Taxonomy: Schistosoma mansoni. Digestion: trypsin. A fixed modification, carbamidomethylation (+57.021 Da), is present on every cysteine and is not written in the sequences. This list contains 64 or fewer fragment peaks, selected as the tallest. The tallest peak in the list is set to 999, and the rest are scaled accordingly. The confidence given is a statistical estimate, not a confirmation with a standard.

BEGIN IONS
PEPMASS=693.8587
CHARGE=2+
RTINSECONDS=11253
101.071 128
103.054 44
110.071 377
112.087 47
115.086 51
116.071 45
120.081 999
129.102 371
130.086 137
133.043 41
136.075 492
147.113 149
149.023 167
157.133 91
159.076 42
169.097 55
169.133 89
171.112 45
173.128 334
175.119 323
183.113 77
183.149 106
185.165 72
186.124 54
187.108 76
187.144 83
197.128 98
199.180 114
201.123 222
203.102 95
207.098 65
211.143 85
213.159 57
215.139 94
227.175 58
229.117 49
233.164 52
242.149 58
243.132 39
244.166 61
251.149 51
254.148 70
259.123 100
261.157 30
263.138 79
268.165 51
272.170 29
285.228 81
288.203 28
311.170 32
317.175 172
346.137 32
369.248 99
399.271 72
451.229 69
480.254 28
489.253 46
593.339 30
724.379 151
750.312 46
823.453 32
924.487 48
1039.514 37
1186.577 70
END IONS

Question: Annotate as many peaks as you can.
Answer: 175.119: y1 +R; 480.254: y4 +SAF; 593.339: y5 +L; 724.379: y6 +M; 823.453: y7 +V; 924.487: y8 +T; 1039.514: y9 +D; 1186.577: y10 +F; 201.123: b2 +SL; 183.113: b2-18; 173.128: a2; 112.087: Imm-R-17; 120.081: Imm-F

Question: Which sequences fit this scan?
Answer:
  SLFDTVMLSAFR - 99%

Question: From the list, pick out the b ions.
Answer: b2.